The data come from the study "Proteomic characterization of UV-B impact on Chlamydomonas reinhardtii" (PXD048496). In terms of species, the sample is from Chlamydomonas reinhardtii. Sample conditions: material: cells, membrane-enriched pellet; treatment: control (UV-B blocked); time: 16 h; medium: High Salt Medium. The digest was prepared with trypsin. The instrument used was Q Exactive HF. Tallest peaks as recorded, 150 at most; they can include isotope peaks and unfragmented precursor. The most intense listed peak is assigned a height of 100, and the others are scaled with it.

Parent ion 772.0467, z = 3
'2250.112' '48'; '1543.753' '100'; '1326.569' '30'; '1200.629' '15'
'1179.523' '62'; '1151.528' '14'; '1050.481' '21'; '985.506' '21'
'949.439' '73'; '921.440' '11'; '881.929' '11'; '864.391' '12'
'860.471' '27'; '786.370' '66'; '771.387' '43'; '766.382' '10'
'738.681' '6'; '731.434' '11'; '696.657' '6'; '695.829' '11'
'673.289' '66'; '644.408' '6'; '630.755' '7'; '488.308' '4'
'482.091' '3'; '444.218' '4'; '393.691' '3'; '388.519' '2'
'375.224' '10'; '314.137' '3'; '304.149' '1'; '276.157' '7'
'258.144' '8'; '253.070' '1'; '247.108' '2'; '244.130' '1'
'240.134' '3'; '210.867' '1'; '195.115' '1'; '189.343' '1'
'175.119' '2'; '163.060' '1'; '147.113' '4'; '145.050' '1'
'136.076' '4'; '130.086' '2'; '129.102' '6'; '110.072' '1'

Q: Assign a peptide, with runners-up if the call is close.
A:
1) TREGNDLYTEM(+15.99)KESGVIVEK (0.99)

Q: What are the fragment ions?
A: 949.439 b8, 673.289 b6, 786.370 b7, 1179.523 b10, 1326.569 b11, 860.471 y8, 1050.481 b9, 1151.528 a10, 864.391 b15++, 731.434 y7, 921.440 a8, 375.224 y3, 766.382 precursor-NH3+++, 258.144 y2-H2O, 276.157 y2, 644.408 y6, 129.102 y1-H2O, 444.218 b4, 136.076 imm Y, 488.308 y4, 147.113 y1, 393.691 b7++, 130.086 y1-NH3, 244.130 internal-SGV

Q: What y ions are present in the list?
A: y1, y2, y3, y4, y6, y7 and y8.